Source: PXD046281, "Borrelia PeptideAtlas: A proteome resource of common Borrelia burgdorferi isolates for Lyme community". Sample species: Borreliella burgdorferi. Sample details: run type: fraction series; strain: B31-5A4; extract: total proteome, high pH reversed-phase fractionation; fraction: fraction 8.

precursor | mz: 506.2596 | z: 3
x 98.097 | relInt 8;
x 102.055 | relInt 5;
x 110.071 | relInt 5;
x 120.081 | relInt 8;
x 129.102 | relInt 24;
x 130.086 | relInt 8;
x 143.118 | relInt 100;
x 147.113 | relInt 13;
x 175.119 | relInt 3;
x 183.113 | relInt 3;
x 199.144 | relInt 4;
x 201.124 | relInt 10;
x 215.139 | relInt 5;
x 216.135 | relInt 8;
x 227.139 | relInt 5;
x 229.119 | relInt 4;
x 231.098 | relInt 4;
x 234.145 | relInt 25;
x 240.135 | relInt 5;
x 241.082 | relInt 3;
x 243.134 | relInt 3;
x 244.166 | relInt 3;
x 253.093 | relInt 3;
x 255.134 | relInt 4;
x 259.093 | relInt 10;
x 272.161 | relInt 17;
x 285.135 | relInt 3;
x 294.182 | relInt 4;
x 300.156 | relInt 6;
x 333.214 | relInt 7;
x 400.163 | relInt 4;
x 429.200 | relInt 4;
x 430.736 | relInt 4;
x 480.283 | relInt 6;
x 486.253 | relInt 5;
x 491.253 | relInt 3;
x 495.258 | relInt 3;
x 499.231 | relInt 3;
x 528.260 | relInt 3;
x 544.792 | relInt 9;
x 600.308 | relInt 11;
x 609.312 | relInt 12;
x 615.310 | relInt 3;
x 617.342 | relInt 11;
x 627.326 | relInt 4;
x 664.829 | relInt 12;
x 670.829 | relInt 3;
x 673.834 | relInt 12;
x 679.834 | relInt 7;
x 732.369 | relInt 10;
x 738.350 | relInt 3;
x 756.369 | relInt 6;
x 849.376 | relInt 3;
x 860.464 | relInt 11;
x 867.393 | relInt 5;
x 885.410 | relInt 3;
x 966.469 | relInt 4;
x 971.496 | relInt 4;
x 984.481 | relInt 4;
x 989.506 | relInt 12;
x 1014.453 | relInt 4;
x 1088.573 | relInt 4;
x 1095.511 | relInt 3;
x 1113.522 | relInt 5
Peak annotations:
102.06  immonium E
129.10  y1-H2O
130.09  y1-NH3
143.12  a1
147.11  y1
201.12  internal-EV-CO
229.12  internal-EV
231.10  internal-EE-CO
241.08  internal-EE-H2O
259.09  internal-EE
272.16  a2
300.16  b2
429.20  b3
430.74  y7²⁺
486.25  y4-H2O
495.26  y8²⁺
528.26  b4
544.79  y9²⁺
600.31  y10-H2O²⁺
609.31  y10²⁺
664.83  y11-H2O²⁺
673.83  y11²⁺
732.37  y6
860.46  y7
971.50  y8-H2O
989.51  y8
1088.57  y9
Likeliest peptide: [Acetyl]-KEEVEKVEEEVK, probability 90%
Molecular formula: C65H109N15O26 | Theoretical neutral mass: 1515.7668 Da | Error: -6.5 ppm | Backbone bonds with an ion: 7 of 11 | Stretches of unproven order: V7-V11